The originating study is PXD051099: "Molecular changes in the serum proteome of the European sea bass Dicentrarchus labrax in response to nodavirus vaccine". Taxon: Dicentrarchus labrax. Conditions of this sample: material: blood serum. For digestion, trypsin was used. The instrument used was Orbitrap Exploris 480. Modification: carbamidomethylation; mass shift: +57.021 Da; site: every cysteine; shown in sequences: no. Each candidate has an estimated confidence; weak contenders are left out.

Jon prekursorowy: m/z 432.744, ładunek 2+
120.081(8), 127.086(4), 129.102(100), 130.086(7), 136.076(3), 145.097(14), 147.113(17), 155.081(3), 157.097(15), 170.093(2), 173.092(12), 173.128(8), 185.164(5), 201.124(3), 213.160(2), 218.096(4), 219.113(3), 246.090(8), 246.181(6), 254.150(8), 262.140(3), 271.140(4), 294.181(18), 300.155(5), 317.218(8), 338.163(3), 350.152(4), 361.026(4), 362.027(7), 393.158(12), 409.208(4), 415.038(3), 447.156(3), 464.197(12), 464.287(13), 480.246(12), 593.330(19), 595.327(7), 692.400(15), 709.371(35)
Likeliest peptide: ATVLADFK
P(correct): 99%
Close rivals: none
PTMs: none; Chemical formula: C40H65N9O12; Share of listed intensity explained: 57%; Cleavages seen: 6 of 7; Source protein: Protein AMBP (LOC127370529, A0A8P4GKL5); Residues: 159-166; Residues the ladder does not order: A1-T2
Matched peaks:
  147.113 y1
  294.181 y2
  409.208 y3
  480.246 y4
  593.330 y5
  692.400 y6
  173.092 b2
  129.102 y1-H2O
  130.086 y1-NH3
  155.081 b2-H2O
  254.150 b3-H2O
  145.097 a2
  300.155 LAD internal
  120.081 immonium F